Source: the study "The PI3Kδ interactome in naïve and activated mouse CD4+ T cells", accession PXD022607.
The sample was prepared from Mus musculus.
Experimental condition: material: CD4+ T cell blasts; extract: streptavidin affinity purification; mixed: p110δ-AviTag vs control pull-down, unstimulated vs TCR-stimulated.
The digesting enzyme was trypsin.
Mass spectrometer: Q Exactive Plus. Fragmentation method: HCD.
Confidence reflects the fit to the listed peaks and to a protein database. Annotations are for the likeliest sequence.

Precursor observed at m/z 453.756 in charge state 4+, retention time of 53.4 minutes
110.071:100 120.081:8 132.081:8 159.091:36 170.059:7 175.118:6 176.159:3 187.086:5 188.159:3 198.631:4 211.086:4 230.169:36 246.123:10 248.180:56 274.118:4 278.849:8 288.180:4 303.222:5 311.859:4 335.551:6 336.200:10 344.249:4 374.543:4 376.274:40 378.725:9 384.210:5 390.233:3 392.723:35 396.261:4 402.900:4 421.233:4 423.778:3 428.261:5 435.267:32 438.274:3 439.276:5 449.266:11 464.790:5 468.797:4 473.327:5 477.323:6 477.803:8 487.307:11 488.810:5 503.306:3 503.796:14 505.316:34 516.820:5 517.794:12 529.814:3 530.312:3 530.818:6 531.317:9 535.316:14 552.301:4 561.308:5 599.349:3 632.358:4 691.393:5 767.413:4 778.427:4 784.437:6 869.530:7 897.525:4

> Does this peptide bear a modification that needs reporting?
Yes: a TMT 6/10/11-plex tag on the N-terminus and a TMT 6/10/11-plex tag on K10.

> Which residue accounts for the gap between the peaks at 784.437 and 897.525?
The spacing comes out at 113.088. That corresponds to leucine or isoleucine (L/I), residue mass 113.084.

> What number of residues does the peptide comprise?
A total of 10 residues.

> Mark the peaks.
mz,ion
110.071,immonium H
120.081,immonium F
159.091,immonium W
230.169,whole tag
246.123,internal-SW-CO
274.118,internal-SW
374.543,b7 3+
376.274,y1
384.210,b4-NH3 2+
392.723,b4 2+
449.266,b5 2+
487.307,y2-H2O
505.316,y2
517.794,b6 2+
552.301,b7-H2O 2+
561.308,b7 2+
691.393,y3
767.413,b4-NH3
778.427,y4
784.437,b4
869.530,a5
897.525,b5

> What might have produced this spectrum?
[+229.1629]-RHFNIHSWEK[+229.1629]
P(correct): 0.99

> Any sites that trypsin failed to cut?
Yes, 1: after R1.